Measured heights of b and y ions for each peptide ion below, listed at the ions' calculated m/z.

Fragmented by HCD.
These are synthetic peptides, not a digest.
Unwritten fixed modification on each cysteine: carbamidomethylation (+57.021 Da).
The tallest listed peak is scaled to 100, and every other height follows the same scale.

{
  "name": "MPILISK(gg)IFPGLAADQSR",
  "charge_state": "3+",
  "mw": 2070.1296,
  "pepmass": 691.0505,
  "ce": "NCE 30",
  "peakList": {"175.119": [1.00, "y1"], "229.101": [6.00, "b2"], "262.151": [1.00, "y2"], "342.185": [22.00, "b3"], "390.210": [10.00, "y3"], "455.269": [18.99, "b4"], "457.738": [66.02, "y9++"], "505.237": [8.00, "y4"], "505.807": [1.00, "b8++"], "531.272": [17.00, "y10++"], "568.353": [17.00, "b5"], "576.274": [21.00, "y5"], "579.341": [2.00, "b9++"], "647.311": [32.01, "y6"], "655.385": [4.00, "b6"], "656.378": [2.00, "b11++"], "708.883": [2.00, "y12++"], "752.399": [6.00, "y13++"], "760.395": [10.00, "y7"], "808.941": [4.00, "y14++"], "817.416": [21.00, "y8"], "865.483": [4.00, "y15++"], "897.523": [4.00, "b7"], "914.469": [100.00, "y9"], "922.025": [2.00, "y16++"], "970.552": [4.00, "y17++"], "1010.607": [6.00, "b8"], "1061.537": [16.00, "y10"], "1157.675": [6.00, "b9"], "1174.621": [4.00, "y11"]}
}

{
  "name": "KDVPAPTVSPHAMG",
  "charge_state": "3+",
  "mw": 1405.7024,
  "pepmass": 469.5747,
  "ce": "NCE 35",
  "peakList": {"207.080": [11.00, "y2"], "220.629": [2.00, "b4++"], "244.129": [12.00, "b2"], "256.147": [1.00, "b5++"], "278.117": [3.00, "y3"], "300.134": [4.00, "y6++"], "304.674": [2.00, "b6++"], "343.198": [54.98, "b3"], "355.198": [4.00, "b7++"], "415.176": [40.99, "y4"], "440.250": [21.00, "b4"], "448.718": [10.00, "y9++"], "511.287": [100.00, "b5"], "512.229": [46.00, "y5"], "565.304": [3.00, "b11++"], "599.261": [24.00, "y6"], "608.340": [1.00, "b6"], "698.329": [12.00, "y7"], "709.388": [13.00, "b7"], "799.377": [12.00, "y8"], "896.429": [4.00, "y9"]}
}

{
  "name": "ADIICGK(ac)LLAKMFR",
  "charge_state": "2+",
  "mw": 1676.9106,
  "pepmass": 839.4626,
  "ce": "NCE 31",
  "peakList": {"175.119": [7.00, "y1"], "187.071": [3.00, "b2"], "300.155": [54.98, "b3"], "322.187": [6.00, "y2"], "413.239": [14.00, "b4"], "453.228": [5.00, "y3"], "581.323": [15.00, "y4"], "633.346": [39.99, "y10++"], "652.360": [29.00, "y5"], "689.888": [35.01, "y11++"], "746.431": [18.01, "y12++"], "765.444": [24.00, "y6"], "800.397": [5.00, "b7"], "878.528": [35.01, "y7"], "1048.634": [13.00, "y8"], "1105.655": [64.99, "y9"], "1265.686": [100.00, "y10"], "1378.770": [22.00, "y11"]}
}

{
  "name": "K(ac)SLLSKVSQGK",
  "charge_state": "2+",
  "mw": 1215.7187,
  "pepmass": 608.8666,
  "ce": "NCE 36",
  "peakList": {"147.113": [16.00, "y1"], "204.134": [43.99, "y2"], "258.145": [85.99, "b2"], "332.193": [15.00, "y3"], "367.214": [2.00, "y7++"], "371.229": [85.99, "b3"], "419.225": [77.00, "y4"], "423.756": [7.00, "y8++"], "443.274": [1.00, "b8++"], "480.298": [11.00, "y9++"], "484.313": [8.00, "b4"], "518.293": [45.00, "y5"], "523.814": [10.00, "y10++"], "571.345": [3.00, "b5"], "646.388": [32.01, "y6"], "699.440": [2.00, "b6"], "733.420": [100.00, "y7"], "798.508": [13.00, "b7"], "846.504": [70.02, "y8"], "885.540": [3.00, "b8"], "959.588": [49.00, "y9"], "1013.599": [4.00, "b9"], "1046.620": [45.00, "y10"], "1070.620": [1.00, "b10"]}
}